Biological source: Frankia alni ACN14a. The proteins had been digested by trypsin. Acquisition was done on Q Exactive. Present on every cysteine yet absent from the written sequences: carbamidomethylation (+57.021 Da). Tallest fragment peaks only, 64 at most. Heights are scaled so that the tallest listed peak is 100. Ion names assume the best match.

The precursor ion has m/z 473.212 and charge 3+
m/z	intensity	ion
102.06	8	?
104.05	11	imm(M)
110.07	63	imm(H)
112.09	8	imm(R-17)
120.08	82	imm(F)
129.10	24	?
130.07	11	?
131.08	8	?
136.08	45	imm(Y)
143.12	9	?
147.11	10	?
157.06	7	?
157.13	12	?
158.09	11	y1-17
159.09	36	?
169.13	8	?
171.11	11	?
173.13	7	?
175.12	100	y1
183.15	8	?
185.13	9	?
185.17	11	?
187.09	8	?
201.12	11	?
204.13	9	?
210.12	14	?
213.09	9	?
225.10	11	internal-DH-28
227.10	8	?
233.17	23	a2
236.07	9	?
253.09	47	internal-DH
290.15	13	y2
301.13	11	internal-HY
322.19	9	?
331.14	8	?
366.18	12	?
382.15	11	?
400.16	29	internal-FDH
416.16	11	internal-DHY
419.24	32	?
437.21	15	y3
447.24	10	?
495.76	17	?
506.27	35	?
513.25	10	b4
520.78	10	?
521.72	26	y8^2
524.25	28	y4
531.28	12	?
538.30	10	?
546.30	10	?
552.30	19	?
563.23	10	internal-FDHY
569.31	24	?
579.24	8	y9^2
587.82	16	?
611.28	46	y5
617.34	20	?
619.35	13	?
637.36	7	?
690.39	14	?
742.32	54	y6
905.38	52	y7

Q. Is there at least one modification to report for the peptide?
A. No, nothing to report.

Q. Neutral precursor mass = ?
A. 1416.614 Da [(m/z − 1.00728) × 3].

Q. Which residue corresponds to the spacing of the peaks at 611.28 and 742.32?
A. Gap 131.04: methionine (M), residue mass 131.04.

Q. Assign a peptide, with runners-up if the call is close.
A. LFDHYMSSFDR, almost certain, 99%

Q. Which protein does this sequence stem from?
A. Phospholipase D-like domain-containing protein (FRAAL4302, Q0RHS9), residues 138 to 148.

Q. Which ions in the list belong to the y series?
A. y1, y2, y3, y4, y5, y6, y7, y8 and y9.

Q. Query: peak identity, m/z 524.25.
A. m/z 524.25 represents y4, namely the last 4 residues (SFDR), charge 1+.

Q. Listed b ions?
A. b4.